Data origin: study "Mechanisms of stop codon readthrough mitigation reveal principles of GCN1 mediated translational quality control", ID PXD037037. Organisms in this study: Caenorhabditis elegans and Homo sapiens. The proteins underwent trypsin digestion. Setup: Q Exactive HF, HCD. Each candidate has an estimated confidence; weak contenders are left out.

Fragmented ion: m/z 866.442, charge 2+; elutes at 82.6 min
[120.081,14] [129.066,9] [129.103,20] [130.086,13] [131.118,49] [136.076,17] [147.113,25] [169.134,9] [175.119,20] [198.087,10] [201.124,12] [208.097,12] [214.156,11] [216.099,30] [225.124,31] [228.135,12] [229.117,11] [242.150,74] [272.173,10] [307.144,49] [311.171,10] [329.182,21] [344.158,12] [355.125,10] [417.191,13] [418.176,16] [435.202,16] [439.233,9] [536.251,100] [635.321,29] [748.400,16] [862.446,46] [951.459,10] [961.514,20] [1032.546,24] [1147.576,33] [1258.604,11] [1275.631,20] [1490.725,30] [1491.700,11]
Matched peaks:
147.113: y1 +K
307.144: y2 +C(+57.02)
435.202: y3 +Q
536.251: y4 +T
635.321: y5 +V
748.400: y6 +L
862.446: y7 +N
961.514: y8 +V
1032.546: y9 +A
1147.576: y10 +D
1275.631: y11 +Q
1490.725: y13 +SQ
242.150: b2 +LQ
329.182: b3 +S
129.103: y1-H2O
130.086: y1-NH3
417.191: y3-H2O
418.176: y3-NH3
1258.604: y11-NH3
225.124: b2-NH3
311.171: b3-H2O
439.233: b4-H2O
214.156: a2
198.087: int. QS-H2O
201.124: int. VT
216.099: int. QS
228.135: int. NL
344.158: int. QSQ
Suggested sequence: LQSQQDAVNLVTQC(+57.02)K
Reliability: 99%
Modifications: carbamidomethylation on C14
Formula: C71H122N22O26S
Monoisotopic mass: 1730.8621 Da
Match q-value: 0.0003
Protein: 26S proteasome non-ATPase regulatory subunit 4 (rpn-10, O61742)
Order taken from the database: L1-Q2